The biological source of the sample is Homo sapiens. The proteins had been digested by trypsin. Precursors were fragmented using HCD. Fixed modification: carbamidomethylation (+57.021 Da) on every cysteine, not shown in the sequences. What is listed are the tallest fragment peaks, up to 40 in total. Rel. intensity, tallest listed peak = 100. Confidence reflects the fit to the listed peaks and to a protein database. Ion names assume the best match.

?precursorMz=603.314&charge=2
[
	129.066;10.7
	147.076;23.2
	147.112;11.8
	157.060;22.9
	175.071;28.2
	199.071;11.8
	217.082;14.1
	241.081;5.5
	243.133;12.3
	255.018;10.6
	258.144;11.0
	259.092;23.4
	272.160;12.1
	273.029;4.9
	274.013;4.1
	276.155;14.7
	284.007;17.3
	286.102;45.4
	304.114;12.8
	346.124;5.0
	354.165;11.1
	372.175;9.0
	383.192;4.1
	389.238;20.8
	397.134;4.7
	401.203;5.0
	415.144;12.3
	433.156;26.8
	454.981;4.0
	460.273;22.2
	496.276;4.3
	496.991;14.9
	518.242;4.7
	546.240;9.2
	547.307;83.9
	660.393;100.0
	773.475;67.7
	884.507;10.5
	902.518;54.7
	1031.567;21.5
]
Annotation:
147.112	y(1) +K
276.155	y(2) +Q(deam)
389.238	y(3) +L
460.273	y(4) +A
547.307	y(5) +S
660.393	y(6) +L
773.475	y(7) +L
902.518	y(8) +E
1031.567	y(9) +E
175.071	b(2) +SS
304.114	b(3) +E
433.156	b(4) +E
546.240	b(5) +L
258.144	y(2)-H2O
884.507	y(8)-H2O
157.060	b(2)-H2O
286.102	b(3)-H2O
415.144	b(4)-H2O
147.076	a(2)
518.242	a(5)
199.071	int(SE-H2O)
217.082	int(SE)
241.081	int(EE-H2O)
243.133	int(EL)
259.092	int(EE)
272.160	int(LSA)
346.124	int(SEE)
354.165	int(EEL-H2O)
372.175	int(EEL)
401.203	int(SALQ(deam))
Sequence: SSEELLSALQ(deam)K (0.99)
Modifications: deamidation on Q10
Chemical formula: C51H88N12O21
Calculated monoisotopic mass: 1204.6187 Da
Cleavages seen: 9 of 10
From protein: Unconventional myosin-VI (MYO6, Q9UM54)
Protein positions: 905-915
Precursor neutral mass: 1204.613 Da
Order not fixed by the main ion series: none